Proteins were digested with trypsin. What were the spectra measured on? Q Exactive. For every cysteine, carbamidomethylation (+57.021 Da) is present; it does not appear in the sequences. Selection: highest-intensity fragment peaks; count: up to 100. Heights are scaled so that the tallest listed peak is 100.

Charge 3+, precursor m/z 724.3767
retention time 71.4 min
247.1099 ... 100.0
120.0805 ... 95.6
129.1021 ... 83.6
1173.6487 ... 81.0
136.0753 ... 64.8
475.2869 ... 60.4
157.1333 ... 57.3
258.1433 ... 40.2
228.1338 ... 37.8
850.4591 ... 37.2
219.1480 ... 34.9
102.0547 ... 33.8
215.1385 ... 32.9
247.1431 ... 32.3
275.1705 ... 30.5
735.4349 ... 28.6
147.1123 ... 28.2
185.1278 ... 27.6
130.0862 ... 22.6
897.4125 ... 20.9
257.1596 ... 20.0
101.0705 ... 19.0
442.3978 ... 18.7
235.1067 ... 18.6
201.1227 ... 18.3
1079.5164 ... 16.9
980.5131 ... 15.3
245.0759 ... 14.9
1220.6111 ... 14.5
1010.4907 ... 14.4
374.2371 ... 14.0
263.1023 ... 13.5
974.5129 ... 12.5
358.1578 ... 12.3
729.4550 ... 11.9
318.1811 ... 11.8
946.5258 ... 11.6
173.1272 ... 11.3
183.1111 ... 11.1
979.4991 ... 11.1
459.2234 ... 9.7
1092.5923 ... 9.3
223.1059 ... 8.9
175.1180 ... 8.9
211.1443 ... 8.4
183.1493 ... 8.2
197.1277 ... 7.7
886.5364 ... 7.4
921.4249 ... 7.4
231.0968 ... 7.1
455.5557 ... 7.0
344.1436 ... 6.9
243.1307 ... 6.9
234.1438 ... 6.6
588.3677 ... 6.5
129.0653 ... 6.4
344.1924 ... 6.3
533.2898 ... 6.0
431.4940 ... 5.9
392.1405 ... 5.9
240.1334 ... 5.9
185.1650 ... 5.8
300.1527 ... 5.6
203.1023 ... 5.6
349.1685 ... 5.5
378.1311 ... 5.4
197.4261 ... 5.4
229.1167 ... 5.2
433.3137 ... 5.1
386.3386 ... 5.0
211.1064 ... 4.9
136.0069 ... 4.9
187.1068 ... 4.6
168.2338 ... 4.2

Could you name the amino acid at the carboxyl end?
Lysine, written K.

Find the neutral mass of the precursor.
The m/z less the proton mass (1.00728), all multiplied by 3, is 2170.108 Da.

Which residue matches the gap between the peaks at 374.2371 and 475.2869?
The distance between the peaks is 101.0498, which fits the residue mass of threonine (T), 101.0477.

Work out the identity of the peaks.
147.1123	y1
275.1705	y2
374.2371	y3
475.2869	y4
588.3677	y5
735.4349	y6
850.4591	y7
979.4991	y8
1092.5923	y9
1079.5164	b9
129.1021	y1-H2O
130.0862	y1-NH3
257.1596	y2-H2O
258.1433	y2-NH3
358.1578	int(DEL)
392.1405	int(EDF)
101.0705	Q immonium
102.0547	E immonium
120.0805	F immonium
136.0753	Y immonium

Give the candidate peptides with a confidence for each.
1) LKDELSYTEIEDFLTVQK	99%

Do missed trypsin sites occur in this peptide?
Yes: after K2 (1 in all).

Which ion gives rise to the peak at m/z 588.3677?
The peak at m/z 588.3677 is assigned to y5, which represents the last 5 residues (LTVQK), charge 1+.

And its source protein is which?
Flagellar biosynthesis protein FlhF (HMPREF9195_01576, A0AA87TEK9, Treponema medium), residues 189 to 206.

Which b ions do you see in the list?
b9.